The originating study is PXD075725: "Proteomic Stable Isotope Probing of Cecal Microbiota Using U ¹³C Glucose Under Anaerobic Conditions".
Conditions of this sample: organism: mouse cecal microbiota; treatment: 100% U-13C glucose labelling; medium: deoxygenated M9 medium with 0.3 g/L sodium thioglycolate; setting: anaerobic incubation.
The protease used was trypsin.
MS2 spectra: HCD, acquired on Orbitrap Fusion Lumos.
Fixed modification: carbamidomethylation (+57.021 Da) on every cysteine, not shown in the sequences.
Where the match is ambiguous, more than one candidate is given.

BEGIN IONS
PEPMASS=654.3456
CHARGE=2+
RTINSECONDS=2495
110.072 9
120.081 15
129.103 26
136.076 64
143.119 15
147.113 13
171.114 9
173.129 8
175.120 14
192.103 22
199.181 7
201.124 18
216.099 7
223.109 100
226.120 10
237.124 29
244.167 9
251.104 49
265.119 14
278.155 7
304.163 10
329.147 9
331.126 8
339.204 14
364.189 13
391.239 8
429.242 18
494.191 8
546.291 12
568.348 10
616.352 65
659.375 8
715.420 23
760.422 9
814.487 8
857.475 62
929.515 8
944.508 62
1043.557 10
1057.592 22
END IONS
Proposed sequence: SYISPTIIEER 99%
Modifications: none | Chemical formula: C58H94N14O20 | Monoisotopic mass: 1306.6769 Da | Intensity explained: 56% | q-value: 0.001 | Observed mass: 1306.677 Da | Peptide ends: one end was not made by the enzyme
Fragment ions: 136.08 (Imm-Y) | 173.13 (int IS-CO) | 175.12 (y1) | 201.12 (int IS) | 223.11 (a2) | 251.10 (b2) | 304.16 (y2) | 364.19 (b3) | 429.24 (y7 2+) | 546.29 (y4) | 659.38 (y5) | 760.42 (y6) | 857.48 (y7) | 944.51 (y8) | 1057.59 (y9)